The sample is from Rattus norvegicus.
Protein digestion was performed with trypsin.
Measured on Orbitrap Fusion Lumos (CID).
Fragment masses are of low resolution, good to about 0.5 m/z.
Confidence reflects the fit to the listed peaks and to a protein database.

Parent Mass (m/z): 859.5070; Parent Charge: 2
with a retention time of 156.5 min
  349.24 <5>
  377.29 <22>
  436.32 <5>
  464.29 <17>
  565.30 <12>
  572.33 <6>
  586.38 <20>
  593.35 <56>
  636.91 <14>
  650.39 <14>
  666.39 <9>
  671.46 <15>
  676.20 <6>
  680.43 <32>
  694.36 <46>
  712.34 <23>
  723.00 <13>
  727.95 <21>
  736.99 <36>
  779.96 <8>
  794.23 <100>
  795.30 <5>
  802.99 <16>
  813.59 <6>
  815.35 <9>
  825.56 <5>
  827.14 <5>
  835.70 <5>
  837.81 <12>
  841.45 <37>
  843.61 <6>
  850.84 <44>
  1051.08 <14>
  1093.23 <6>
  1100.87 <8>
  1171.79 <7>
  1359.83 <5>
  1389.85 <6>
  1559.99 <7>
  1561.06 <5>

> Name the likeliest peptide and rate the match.
1. [TMT6plex]-VNEK[TMT6plex]IETSINL | secure

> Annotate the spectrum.
- b(3), 572.33
- b(6)^2+, 586.38
- b(7)^2+, 636.91
- b(8)-18^2+, 671.46
- y(6), 676.20
- b(8)^2+, 680.43
- b(9)-18^2+, 727.95
- b(9)^2+, 736.99
- b(10)^2+, 794.23
- parent-18^2+, 850.84
- b(6), 1171.79
- b(8), 1359.83
- y(10), 1389.85

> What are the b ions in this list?
b3, b6, b7, b8, b9 and b10.

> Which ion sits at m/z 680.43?
That's b(8)^2+ at m/z 680.43, in other words the first 8 residues (VNEKIETS), charge 2+.